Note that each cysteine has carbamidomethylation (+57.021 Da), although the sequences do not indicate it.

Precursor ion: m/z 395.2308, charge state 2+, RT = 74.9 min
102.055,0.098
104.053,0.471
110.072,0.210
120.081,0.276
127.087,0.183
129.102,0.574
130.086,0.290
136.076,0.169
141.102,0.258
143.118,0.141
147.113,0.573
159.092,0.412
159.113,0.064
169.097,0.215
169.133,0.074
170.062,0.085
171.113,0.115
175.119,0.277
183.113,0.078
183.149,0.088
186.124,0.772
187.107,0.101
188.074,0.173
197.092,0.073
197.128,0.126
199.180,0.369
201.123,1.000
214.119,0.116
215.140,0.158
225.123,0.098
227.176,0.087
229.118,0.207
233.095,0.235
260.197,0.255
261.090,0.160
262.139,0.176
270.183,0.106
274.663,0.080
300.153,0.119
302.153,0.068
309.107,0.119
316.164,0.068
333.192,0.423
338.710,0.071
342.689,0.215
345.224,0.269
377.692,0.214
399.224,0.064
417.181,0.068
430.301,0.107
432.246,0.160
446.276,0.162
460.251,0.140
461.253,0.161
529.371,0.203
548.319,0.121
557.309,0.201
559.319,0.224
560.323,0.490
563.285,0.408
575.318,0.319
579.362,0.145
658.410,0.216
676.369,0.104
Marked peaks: 147.113 y1 +K, 260.197 y2 +L, 430.301 y4 +AV, 529.371 y5 +V, 658.410 y6 +E, 261.090 b2 +ME, 129.102 y1-18, 130.086 y1-17, 233.095 a2, 102.055 immonium E, 104.053 immonium M
Leading candidate: MEVAVLK
Confidence: 0.90
Alternative assignments: IIMGLDK (confidence 0.05)
Another sequence also explains some of the peaks.
Mods: none; Formula: C35H64N8O10S; Calculated monoisotopic mass: 788.4466 Da; Error: +0.6 ppm; Share of listed intensity explained: 23%; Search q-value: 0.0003; Residues whose order the peaks leave open: A4-V5

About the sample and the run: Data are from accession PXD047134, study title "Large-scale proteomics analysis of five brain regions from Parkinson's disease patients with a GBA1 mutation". This sample is of Homo sapiens origin. Conditions of this sample: material: brain tissue; clinical group: idiopathic Parkinson's disease. Digest: trypsin. Note that the data were acquired on Q Exactive HF with HCD fragmentation.